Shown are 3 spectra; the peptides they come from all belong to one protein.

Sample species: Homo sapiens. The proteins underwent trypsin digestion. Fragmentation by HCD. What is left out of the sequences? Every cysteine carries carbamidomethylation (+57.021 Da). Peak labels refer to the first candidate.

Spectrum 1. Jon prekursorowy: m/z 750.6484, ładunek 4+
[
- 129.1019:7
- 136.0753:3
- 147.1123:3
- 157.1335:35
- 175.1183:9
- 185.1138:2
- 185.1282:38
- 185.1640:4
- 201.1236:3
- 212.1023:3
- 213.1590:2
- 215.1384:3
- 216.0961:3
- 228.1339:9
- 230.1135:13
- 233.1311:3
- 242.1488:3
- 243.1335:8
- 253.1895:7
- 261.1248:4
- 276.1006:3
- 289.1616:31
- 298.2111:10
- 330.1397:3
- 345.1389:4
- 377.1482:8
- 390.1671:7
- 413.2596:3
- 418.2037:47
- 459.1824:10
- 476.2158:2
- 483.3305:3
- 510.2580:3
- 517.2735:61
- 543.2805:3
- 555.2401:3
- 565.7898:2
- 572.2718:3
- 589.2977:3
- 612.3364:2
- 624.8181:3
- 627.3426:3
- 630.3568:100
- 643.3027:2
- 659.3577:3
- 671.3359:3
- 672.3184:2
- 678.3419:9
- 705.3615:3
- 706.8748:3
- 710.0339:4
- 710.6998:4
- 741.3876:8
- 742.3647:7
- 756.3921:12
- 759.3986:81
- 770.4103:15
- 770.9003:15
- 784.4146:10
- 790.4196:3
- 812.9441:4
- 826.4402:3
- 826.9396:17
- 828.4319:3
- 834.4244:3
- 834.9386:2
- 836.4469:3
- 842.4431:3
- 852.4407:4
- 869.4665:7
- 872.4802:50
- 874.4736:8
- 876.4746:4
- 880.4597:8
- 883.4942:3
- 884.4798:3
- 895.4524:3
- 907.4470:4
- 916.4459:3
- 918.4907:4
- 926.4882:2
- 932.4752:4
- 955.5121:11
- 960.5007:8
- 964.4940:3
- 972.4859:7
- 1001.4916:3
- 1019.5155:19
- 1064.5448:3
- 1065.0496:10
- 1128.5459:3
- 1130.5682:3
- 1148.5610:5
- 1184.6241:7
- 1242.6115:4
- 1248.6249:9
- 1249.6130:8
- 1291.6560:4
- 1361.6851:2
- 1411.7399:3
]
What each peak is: 157.1335 (a2); 175.1183 (y1); 185.1282 (b2); 185.1640 (internal IV-CO); 201.1236 (internal VT); 212.1023 (internal TQ-H2O); 213.1590 (internal IV); 215.1384 (internal EL-CO); 216.0961 (internal SQ); 228.1339 (internal IN); 230.1135 (internal TQ); 233.1311 (internal M(+15.99)L-CO); 242.1488 (internal IQ); 243.1335 (internal EL); 261.1248 (internal M(+15.99)L); 276.1006 (internal QM(+15.99)); 289.1616 (y2); 298.2111 (b3); 330.1397 (internal NSQ); 345.1389 (internal SQE); 377.1482 (internal TQM(+15.99)); 390.1671 (internal M(+15.99)LE); 418.2037 (y3); 459.1824 (internal NSQE); 476.2158 (internal VTQM(+15.99)); 483.3305 (internal KIQI); 510.2580 (y8++); 517.2735 (y4); 612.3364 (y5-H2O); 624.8181 (y10++); 627.3426 (b6); 630.3568 (y5); 741.3876 (y6-H2O); 742.3647 (y6-NH3); 756.3921 (b7); 759.3986 (y6); 770.4103 (b14++); 826.9396 (b15++); 834.4244 (y21+++); 842.4431 (y14-H2O++); 852.4407 (b8-NH3); 869.4665 (b8); 872.4802 (y7); 876.4746 (b16++); 918.4907 (b17-NH3++); 926.4882 (b9); 955.5121 (y8-CH4SO); 1001.4916 (y8-H2O); 1019.5155 (y8); 1064.5448 (b19++); 1130.5682 (y9-NH3); 1184.6241 (y10-CH4SO); 1242.6115 (y21-NH3++); 1248.6249 (y10); 1411.7399 (b13)
Call: ALINSQELGDEKIQIVTQM(+15.99)LELVENR (confidence 99%)

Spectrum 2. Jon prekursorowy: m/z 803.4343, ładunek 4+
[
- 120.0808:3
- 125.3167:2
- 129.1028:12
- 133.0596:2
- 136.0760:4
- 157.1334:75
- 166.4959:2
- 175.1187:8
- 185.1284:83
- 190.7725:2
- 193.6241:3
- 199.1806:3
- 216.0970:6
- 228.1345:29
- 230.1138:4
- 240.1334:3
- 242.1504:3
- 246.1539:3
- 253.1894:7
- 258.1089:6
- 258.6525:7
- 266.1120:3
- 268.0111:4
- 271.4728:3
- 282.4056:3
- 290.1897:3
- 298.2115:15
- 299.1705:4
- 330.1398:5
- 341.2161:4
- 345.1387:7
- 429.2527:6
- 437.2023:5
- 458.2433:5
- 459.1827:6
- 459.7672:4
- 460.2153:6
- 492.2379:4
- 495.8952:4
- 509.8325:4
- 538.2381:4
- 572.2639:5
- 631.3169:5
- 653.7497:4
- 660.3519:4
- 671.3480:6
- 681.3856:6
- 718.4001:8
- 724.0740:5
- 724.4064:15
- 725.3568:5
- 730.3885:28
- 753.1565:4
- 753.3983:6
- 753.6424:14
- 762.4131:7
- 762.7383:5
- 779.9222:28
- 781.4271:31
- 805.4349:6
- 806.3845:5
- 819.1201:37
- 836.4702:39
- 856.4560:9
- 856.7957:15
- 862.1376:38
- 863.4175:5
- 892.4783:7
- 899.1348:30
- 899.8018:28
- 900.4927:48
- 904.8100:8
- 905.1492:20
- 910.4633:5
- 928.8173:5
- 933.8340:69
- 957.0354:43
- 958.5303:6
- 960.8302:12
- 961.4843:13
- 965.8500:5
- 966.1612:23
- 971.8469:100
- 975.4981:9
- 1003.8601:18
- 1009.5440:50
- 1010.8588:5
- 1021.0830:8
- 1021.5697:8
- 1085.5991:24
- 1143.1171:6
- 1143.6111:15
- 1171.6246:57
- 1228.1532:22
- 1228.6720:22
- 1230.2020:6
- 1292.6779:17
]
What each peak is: 157.1334 (a2); 175.1187 (y1); 185.1284 (b2); 216.0970 (internal SQ); 228.1345 (internal IN); 230.1138 (internal TQ); 242.1504 (internal IQ); 246.1539 (y2); 258.1089 (internal QE); 258.6525 (y4++); 298.2115 (b3); 330.1398 (internal NSQ); 341.2161 (internal LIN); 345.1387 (internal SQE); 429.2527 (y7++); 459.1827 (internal NSQE); 671.3480 (y11-NH3++); 724.0740 (y18+++); 730.3885 (y12++); 762.4131 (y19+++); 779.9222 (y13++); 781.4271 (y20+++); 819.1201 (y21+++); 836.4702 (y14++); 862.1376 (y22+++); 900.4927 (y15++); 904.8100 (y23+++); 905.1492 (y23+++ isotope); 933.8340 (y24+++); 957.0354 (y16++); 971.8469 (y25+++); 1009.5440 (y26+++); 1021.0830 (y17++); 1085.5991 (y18++); 1143.1171 (y19++); 1143.6111 (y19++ isotope); 1171.6246 (y20++); 1228.1532 (y21++); 1292.6779 (y22++)
Call: ALINSQELGDEKIQIVTQMLELVENRAR (confidence 99%)

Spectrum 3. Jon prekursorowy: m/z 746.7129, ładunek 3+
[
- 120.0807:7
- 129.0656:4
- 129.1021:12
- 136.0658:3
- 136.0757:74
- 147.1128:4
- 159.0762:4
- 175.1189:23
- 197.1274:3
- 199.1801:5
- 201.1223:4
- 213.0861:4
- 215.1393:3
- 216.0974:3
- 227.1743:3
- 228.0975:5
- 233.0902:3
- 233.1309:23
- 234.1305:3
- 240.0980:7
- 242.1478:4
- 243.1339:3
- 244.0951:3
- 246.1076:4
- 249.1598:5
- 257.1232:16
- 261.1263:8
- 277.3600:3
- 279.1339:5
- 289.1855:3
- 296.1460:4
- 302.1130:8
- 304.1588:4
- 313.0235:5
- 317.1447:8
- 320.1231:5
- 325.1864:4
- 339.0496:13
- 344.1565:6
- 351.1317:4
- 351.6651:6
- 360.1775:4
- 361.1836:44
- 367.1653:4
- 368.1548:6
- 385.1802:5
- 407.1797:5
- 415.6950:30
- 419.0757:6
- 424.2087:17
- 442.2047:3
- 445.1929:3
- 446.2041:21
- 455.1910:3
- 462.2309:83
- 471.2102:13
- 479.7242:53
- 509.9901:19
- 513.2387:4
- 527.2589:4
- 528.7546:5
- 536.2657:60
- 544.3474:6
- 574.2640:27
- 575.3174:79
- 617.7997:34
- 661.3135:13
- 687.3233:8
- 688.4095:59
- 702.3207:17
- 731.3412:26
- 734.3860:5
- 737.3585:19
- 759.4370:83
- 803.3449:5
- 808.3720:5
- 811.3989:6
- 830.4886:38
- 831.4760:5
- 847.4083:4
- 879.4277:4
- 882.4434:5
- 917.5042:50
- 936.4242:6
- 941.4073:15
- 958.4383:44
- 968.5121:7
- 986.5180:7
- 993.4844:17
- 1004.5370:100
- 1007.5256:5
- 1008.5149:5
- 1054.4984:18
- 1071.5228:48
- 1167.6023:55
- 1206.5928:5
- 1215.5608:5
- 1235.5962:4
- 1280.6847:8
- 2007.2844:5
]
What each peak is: 136.0757 (Y immonium); 159.0762 (internal SA); 175.1189 (y1); 197.1274 (b2-CH4SO); 199.1801 (internal LL-CO); 215.1393 (internal LT); 227.1743 (internal LL); 228.0975 (internal SSA-H2O); 233.1309 (a2); 242.1478 (internal QL); 246.1076 (internal SSA); 257.1232 (internal QQ); 261.1263 (b2); 304.1588 (y2); 317.1447 (internal SSAA); 344.1565 (y3-NH3); 361.1836 (y3); 385.1802 (internal QQQ); 442.2047 (internal GQQQ); 446.2041 (b4); 462.2309 (y4); 513.2387 (internal QQQQ); 574.2640 (b5); 575.3174 (y5); 702.3207 (b6); 759.4370 (y7); 917.5042 (y9); 941.4073 (b8-NH3); 958.4383 (b8); 986.5180 (y10-H2O); 1004.5370 (y10); 1007.5256 (b9-CH4SO); 1054.4984 (b9-NH3); 1071.5228 (b9); 1167.6023 (y11); 1280.6847 (y12)
Call: M(+15.99)LGQQQQQLYSSAALLTGER (confidence 99%)

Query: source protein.
Inhibitor of growth protein 2 (ING2, Q9H160).

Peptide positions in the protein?
MLGQQQQQLYSSAALLTGER (1-20), ALINSQELGDEKIQIVTQMLELVENR (89-114), ALINSQELGDEKIQIVTQMLELVENRAR (89-116).

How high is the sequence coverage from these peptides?
48 of 280 amino acid residues (17%).